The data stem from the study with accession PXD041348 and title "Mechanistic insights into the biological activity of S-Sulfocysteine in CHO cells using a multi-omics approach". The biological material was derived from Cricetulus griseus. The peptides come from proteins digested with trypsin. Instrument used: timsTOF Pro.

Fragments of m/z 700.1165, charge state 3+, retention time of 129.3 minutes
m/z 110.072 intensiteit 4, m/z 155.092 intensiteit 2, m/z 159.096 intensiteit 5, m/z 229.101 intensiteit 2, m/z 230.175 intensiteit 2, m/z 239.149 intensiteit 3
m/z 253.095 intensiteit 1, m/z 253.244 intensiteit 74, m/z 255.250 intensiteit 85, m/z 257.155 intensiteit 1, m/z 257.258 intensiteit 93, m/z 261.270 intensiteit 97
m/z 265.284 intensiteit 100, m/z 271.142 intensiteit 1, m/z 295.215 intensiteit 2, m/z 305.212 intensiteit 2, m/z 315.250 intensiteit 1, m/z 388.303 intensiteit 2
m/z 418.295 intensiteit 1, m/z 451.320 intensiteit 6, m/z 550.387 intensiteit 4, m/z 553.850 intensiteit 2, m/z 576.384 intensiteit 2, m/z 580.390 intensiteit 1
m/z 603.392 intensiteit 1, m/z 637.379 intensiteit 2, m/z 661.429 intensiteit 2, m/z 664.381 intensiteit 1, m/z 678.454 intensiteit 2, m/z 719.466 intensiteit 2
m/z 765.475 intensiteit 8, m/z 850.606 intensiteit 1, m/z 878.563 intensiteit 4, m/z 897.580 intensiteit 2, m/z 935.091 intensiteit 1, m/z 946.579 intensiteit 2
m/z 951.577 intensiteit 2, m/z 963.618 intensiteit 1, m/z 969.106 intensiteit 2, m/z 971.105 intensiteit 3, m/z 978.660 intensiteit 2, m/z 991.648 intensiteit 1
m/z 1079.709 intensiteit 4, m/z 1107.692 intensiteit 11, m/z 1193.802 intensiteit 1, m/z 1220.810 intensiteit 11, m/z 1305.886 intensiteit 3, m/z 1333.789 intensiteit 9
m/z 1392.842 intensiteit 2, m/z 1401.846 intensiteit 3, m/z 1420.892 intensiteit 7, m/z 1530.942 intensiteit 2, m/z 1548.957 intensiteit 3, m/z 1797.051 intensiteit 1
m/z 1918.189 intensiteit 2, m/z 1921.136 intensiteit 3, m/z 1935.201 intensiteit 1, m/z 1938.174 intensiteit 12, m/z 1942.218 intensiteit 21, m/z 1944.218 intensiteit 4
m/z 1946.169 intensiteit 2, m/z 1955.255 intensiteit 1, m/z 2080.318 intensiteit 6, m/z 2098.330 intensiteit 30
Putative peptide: [TMTpro]-K[TMTpro]IQEILSQVK[TMTpro]
Estimated probability: 90%
Formula: C77[13C]21H171N17[15N]6O25
Theoretical neutral mass: 2097.3343 Da
Matched intensity: 15%
Backbone bonds with an ion: 8 of 9
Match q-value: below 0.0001
Labelled peaks: {"prec": 2098.330, "b5": 1220.810, "b4": 1107.692, "y4": 765.475, "b7": 1420.892, "y1": 451.320, "y2": 550.387, "y5": 878.563, "a4": 1079.709, "b8": 1548.957, "y3-NH3": 661.429, "b3": 978.660, "y3": 678.454, "tag ion": 305.212, "b8-H2O": 1530.942, "b2": 850.606, "y6": 991.648}